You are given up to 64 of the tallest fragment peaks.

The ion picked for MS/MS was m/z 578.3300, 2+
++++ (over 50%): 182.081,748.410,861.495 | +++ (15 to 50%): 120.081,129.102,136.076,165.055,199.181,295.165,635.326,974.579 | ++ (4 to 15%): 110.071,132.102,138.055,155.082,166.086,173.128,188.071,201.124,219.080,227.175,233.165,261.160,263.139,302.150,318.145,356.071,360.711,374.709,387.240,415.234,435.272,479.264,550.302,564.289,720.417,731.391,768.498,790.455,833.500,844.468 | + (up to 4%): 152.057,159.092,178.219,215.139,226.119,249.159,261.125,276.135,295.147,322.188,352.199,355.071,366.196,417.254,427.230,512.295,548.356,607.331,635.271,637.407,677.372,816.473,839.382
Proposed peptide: AGNAIHAILLY (99%)
Modified residues: none
Elemental formula: C54H86N14O14
Error: +0.6 ppm
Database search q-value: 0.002
Protein: Carnitine O-palmitoyltransferase 1, liver isoform (CPT1A, P50416)
Organism: Homo sapiens
Identified fragments: 110.071 imm H; 136.076 imm Y; 182.081 y1; 199.181 int IL-CO; 227.175 int IL; 295.165 y2; 322.188 int AIH; 366.196 b8-NH3++; 374.709 b8++; 427.230 b5; 435.272 int IHAI; 564.289 b6; 607.331 a7; 635.326 b7; 720.417 a8; 731.391 b8-NH3; 748.410 b8; 833.500 a9; 844.468 b9-NH3; 861.495 b9; 974.579 b10

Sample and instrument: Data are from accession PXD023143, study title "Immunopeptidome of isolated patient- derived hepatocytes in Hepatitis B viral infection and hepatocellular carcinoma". The biological material was derived from Homo sapiens. The sample: extract: HLA-I bound peptides (immunoprecipitation). Which protease was used? None; the peptides were measured undigested. Note that the data were acquired on Orbitrap Fusion Lumos with HCD fragmentation.